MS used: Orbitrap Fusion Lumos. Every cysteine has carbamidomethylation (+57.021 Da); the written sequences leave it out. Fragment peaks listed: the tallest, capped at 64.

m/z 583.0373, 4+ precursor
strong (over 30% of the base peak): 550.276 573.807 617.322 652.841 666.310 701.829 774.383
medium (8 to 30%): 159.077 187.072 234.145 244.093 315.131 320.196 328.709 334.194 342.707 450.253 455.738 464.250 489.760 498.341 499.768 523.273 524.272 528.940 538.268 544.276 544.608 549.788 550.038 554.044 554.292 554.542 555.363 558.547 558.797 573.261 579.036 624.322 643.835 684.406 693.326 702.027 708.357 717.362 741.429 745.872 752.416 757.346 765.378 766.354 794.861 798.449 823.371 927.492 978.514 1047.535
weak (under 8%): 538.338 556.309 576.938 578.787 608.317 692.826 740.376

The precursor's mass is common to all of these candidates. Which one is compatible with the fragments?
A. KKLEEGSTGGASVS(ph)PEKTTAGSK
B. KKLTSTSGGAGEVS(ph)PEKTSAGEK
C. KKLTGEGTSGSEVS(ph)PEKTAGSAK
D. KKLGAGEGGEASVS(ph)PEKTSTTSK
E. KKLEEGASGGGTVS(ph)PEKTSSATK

Choose D, KKLGAGEGGEASVS(ph)PEKTSTTSK.

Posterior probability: 99%
Fragment ions: {"int AS": 159.077, "int GE": 187.072, "y2+": 234.145, "int GEG": 244.093, "int GAGE": 315.131, "b7-NH3++": 334.194, "b7++": 342.707, "b10-NH3++": 455.738, "b10++": 464.250, "y9++": 489.760, "b5+": 498.341, "b11++": 499.768, "y5+": 523.273, "y10-H3PO4++": 524.272, "b6-NH3+": 538.338, "b6+": 555.363, "precursor-H3PO4++++": 558.547, "precursor-H3PO4++++ M+1": 558.797, "y10++": 573.261, "y11-H3PO4++": 573.807, "precursor-NH3++++": 578.787, "precursor-NH3++++ M+1": 579.036, "y12-H3PO4++": 617.322, "y6+": 624.322, "y13-H3PO4++": 652.841, "y12++": 666.310, "b7+": 684.406, "y13-H2O++": 692.826, "y13-H2O++ M+1": 693.326, "y13++": 701.829, "y14-H3PO4++": 717.362, "b16-H3PO4++": 740.376, "b8+": 741.429, "y15-H3PO4++": 745.872, "y7+": 752.416, "y14-H2O++": 757.346, "y14++": 766.354, "y16-H3PO4++": 774.383, "y15++": 794.861, "b9+": 798.449, "y16++": 823.371, "b10+": 927.492, "y9+": 978.514, "y10-H3PO4+": 1047.535}